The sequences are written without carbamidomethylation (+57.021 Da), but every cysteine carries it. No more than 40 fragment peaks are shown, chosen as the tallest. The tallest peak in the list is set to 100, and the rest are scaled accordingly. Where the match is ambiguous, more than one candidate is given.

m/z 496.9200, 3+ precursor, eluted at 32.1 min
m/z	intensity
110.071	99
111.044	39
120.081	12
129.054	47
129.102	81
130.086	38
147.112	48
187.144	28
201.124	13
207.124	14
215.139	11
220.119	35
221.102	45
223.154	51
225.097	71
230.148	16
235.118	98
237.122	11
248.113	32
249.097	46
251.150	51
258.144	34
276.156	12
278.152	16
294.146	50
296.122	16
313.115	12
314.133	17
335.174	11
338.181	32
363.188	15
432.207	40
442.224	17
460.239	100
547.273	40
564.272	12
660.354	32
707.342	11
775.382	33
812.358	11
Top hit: QHPHTLDLSPSEK (very strong)
PTMs: none | Precursor error: +0.9 ppm | Cleavages seen: 7 of 12 | Taxon: Homo sapiens | Precursor neutral mass: 1487.738 Da
Fragment matches:
460.24  y4
110.07  H immonium
129.10  y1-H2O
147.11  y1
249.10  b2-NH3
547.27  y5
130.09  y1-NH3
258.14  y2-H2O
775.38  y7
248.11  b2-H2O
660.35  y6
442.22  y4-H2O
314.13  internal PSE
296.12  internal PSE-H2O
363.19  y3
564.27  internal PHTLD
276.16  y2
812.36  b7-NH3

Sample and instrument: Species of origin: Homo sapiens. Precursors were fragmented using HCD.